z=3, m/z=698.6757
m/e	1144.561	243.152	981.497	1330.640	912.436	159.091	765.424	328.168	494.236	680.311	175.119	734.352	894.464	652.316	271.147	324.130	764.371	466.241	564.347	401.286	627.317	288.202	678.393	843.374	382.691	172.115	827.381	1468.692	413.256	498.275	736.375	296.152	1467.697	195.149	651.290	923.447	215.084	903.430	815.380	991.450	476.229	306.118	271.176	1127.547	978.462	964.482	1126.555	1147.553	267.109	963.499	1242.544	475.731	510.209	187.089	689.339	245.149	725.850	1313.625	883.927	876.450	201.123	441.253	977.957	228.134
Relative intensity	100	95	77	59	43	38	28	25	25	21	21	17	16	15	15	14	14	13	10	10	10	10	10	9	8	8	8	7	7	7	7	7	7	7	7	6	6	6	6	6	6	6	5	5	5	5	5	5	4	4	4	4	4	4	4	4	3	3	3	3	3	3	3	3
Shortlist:
* [Delta:H(2)C(2)]-LMGLGEHWYSESNYILR	probable
Intensity explained: 79%; Bonds covered: 16 of 16; Source protein: Larval serum protein 1 alpha chain (Lsp1alpha, P11995); Taxon: Drosophila melanogaster
Peak assignments: 1144.561 (y9); 243.152 (a2); 981.497 (y8); 1330.640 (y10); 912.436 (y15^2); 159.091 (imm(W)); 765.424 (y6); 328.168 (b3); 175.119 (y1); 734.352 (y11^2); 894.464 (y7); 271.147 (b2); 324.130 (GEH internal); 764.371 (b7); 564.347 (y4); 401.286 (y3); 627.317 (b6); 288.202 (y2); 678.393 (y5); 382.691 (b7^2); 827.381 (y13^2); 1468.692 (y11 iso1); 413.256 (a4); 498.275 (b5); 736.375 (a7); 1467.697 (y11); 903.430 (y15-H2O^2); 306.118 (GEH-H2O internal); 271.176 (y2-NH3); 978.462 (y16^2 iso1); 1126.555 (y9-H2O); 267.109 (EH internal); 475.731 (b8^2); 510.209 (GEHW internal); 883.927 (y14^2); 876.450 (y7-H2O); 441.253 (b4); 977.957 (y16^2); 228.134 (GLG internal)

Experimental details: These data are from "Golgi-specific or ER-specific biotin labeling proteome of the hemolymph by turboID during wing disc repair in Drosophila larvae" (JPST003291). The origin of the sample is Drosophila melanogaster. The study asks which fat body-derived humoral proteins, secreted through the Golgi, support wing imaginal disc repair in Drosophila larvae. Golgi-targeted (Mgat2-V5-TurboID), ER-targeted (BirA*G3-ER) or cytosolic (V5-TurboID) biotin ligases were expressed in the fat body. Biotinylated hemolymph proteins were profiled at 0 h and 6 h after genetic wing disc ablation, or without ablation, in three biological replicates. Sample conditions: material: larval hemolymph; genotype: fat body Mgat2-V5-TurboID (Golgi-targeted); treatment: wing disc ablation. The protein sample was treated with trypsin for digestion. Spectra from Q Exactive, fragmentation method HCD.